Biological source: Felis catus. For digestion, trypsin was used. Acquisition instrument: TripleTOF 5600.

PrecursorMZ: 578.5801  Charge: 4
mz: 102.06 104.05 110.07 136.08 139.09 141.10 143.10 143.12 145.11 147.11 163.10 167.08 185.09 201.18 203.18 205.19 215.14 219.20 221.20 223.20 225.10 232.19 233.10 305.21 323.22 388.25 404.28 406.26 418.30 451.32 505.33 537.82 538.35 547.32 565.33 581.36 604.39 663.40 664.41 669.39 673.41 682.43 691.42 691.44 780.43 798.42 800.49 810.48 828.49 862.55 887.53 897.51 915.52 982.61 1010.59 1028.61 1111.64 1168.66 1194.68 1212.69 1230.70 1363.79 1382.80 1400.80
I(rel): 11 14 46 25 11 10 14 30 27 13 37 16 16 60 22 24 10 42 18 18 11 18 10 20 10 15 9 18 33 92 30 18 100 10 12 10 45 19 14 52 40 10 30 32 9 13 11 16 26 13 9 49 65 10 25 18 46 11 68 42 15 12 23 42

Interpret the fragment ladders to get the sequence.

The precursor m/z of 578.5801 at charge 4+ translates to a neutral mass of 2310.291 Da.

y ladder, starting at 19.018 for water plus a proton, read from the C-terminus:
y1 451.32: +432.30 = K(+304.21)
y2 538.35: +87.03 = S
y3 669.39: +131.04 = M
Final y -> MH+: 1641.91 = a stretch of undetermined residues

b series, read from the N-terminus, beginning at a proton (1.007):
b1 406.26: +405.25 = T with the terminal +304.21
b2 505.33: +99.07 = V
b3 604.39: +99.06 = V
b5 828.49: +224.10 = a mass that would fit H + S
b6 915.52: +87.03 = S
b7 1028.61: +113.09 = L/I
b9 1230.70: +202.09 = a mass that would fit A + M, or T + T
b11 1400.80: +170.10 = a mass that would fit A + V, or G + L/I

Across the two ladders, b 1400.80 to the complement of y 669.39: 242.12 = a mass that would fit E + L/I, or N + Q

Combined: [iTRAQ8plex]-TVV[gap 224.10]SL[gap 202.09][gap 170.10][gap 242.12]MSK[iTRAQ8plex]. These steps give only the mass of each gap. L stands for leucine or isoleucine, which have the same mass.

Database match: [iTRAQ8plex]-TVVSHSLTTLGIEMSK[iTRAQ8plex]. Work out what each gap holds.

224.10 = SH (calculated 224.091)
202.09 = TT (calculated 202.095)
170.10 = LG (calculated 170.106)
242.12 = IE (calculated 242.127)
Whole peptide: calculated 2310.308 Da, measured 2310.291.

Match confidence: firm, 99%
Assignments:
104.05  imm(M)
110.07  imm(H)
215.14  LT internal
305.21  whole tag
406.26  b1
451.32  y1
505.33  b2
538.35  y2
565.33  b8^2+
604.39  b3
663.40  b10-H2O^2+
669.39  y3
673.41  b4-H2O
780.43  y4-H2O
800.49  a5
810.48  b5-H2O
828.49  b5
887.53  a6
897.51  b6-H2O
915.52  b6
1010.59  b7-H2O
1028.61  b7
1111.64  b8-H2O
1212.69  b9-H2O
1230.70  b9
1382.80  b11-H2O
1400.80  b11